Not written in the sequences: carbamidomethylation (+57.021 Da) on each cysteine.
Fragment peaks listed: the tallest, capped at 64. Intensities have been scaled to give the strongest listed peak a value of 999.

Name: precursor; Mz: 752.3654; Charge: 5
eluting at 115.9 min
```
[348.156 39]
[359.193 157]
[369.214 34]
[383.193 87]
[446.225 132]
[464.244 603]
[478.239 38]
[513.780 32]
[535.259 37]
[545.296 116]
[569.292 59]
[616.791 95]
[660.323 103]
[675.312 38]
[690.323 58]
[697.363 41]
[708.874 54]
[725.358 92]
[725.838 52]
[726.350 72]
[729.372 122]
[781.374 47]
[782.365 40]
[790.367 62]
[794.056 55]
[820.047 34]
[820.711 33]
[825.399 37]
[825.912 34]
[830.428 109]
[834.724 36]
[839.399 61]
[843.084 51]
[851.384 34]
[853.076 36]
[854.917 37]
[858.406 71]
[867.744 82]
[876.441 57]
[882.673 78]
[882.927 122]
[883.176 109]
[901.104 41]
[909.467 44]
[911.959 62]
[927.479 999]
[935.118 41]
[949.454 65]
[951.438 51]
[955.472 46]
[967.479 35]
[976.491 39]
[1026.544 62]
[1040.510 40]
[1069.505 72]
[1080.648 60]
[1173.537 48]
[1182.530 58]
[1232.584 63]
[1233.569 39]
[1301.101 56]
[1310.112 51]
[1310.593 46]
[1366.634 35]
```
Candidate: no reliable match

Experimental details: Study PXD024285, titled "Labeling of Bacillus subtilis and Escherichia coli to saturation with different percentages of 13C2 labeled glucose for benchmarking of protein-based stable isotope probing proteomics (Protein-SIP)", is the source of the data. Species listed for the study: Escherichia coli and Bacillus subtilis subsp. subtilis 6051-HGW. Proteolytic enzyme: trypsin. Acquired on Q Exactive Plus with HCD.